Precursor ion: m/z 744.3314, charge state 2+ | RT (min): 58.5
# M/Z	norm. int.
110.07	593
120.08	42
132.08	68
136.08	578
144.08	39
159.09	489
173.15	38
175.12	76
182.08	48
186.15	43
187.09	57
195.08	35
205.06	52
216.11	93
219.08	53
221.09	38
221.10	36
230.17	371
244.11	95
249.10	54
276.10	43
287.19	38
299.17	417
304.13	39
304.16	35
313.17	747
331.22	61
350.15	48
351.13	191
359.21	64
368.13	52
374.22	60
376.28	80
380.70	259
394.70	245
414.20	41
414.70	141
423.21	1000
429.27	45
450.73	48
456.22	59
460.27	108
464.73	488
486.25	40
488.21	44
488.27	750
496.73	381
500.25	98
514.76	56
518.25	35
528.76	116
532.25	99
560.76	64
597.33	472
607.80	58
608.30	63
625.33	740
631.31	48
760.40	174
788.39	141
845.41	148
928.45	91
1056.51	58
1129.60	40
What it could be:
- [TMT6plex]-GSNHYGM[Oxidation]AGWY (very high)
Formula: C64[13C]4H91N16[15N]O19S; Theoretical neutral mass: 1486.6502 Da; Mass error: -1.3 ppm; Cleavages seen: 10 of 10; Peptide ends: one end was not made by the enzyme
Peak identities: 110.07 [imm H], 136.08 [imm Y], 159.09 [imm W], 182.08 [y_1], 205.06 [int(GM[Oxidation])], 216.11 [int(GW-CO)], 219.08 [int(M[Oxidation]A)], 221.09 [int(YG)], 230.17 [whole tag], 244.11 [int(GW)], 276.10 [int(GM[Oxidation]A)], 287.19 [b_1], 368.13 [int(YGM[Oxidation])], 374.22 [b_2], 394.70 [b_5++], 414.20 [b_6-H2O++], 414.70 [b_6-NH3++], 423.21 [b_6++], 460.27 [a_3], 488.21 [b_7-NH3++], 488.27 [b_3], 496.73 [b_7++], 532.25 [b_8++], 560.76 [b_9++], 597.33 [a_4], 608.30 [b_4-NH3], 625.33 [b_4], 760.40 [a_5], 788.39 [b_5], 845.41 [b_6], 928.45 [b_7-CH4SO], 1056.51 [b_9-CH4SO]

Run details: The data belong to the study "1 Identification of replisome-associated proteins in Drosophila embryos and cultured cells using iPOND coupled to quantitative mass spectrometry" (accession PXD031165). The sample material stems from Drosophila melanogaster. EdU pulse (about 10 min) or thymidine chase (30 min), formaldehyde fixation, click biotinylation, streptavidin capture; trypsin digestion, TMT10plex labelling, MudPIT LC-MS/MS on Exploris 480 (embryos) or Q Exactive HF (S2 cells), Proteome Discoverer search results. The sample: extract: iPOND streptavidin pull-down of EdU-labelled nascent chromatin; multiplexed conditions: EdU pulse and thymidine chase replicates. Digestion protease: trypsin. Ions fragmented via HCD.